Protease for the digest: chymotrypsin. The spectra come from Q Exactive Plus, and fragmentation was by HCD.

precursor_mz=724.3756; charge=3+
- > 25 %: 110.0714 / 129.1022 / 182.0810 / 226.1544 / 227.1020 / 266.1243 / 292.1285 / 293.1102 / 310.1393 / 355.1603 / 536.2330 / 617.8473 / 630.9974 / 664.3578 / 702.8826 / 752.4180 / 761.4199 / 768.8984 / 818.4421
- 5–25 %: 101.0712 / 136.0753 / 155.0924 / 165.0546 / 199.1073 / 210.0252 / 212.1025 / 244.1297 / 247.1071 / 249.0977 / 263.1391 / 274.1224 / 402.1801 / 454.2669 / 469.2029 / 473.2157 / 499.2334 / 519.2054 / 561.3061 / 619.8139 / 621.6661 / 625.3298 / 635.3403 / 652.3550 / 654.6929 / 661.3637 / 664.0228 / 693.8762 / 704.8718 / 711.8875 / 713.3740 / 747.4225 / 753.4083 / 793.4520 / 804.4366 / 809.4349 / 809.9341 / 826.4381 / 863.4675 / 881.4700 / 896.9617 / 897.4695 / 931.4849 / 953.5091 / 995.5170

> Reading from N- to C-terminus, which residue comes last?
Residue: tyrosine (Y).

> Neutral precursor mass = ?
2170.105 Da, which is the difference m/z − 1.00728 multiplied by 3.

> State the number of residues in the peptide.
A total of 19 residues.

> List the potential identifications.
HQIGSGKC[Carbamidomethyl]EIKVAQPKEVY
Estimated probability: 0.90
Could also be: AAKTVKHGAGAEISTVNPEQY (0.05)
Another sequence also explains some of the peaks.

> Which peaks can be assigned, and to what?
ion	m/z
b2	266.1243
imm. H	110.0714
y1	182.0810
b14^2+	768.8984
imm. Y	136.0753
imm. Q	101.0712
y5	635.3403
y11^2+	652.3550
b2-17	249.0977
y16^2+ isotope	897.4695
int PKEV	454.2669
y17^2+	953.5091
b13^2+	704.8718
b18^2+	995.5170
b11^2+	619.8139
y16^2+	896.9617
y2-18	263.1391
b9^2+	499.2334
b16^2+	881.4700

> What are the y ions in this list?
y1, y5, y11, y16 and y17.

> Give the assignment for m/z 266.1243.
m/z 266.1243: b2, the first 2 residues (HQ), charge 1+.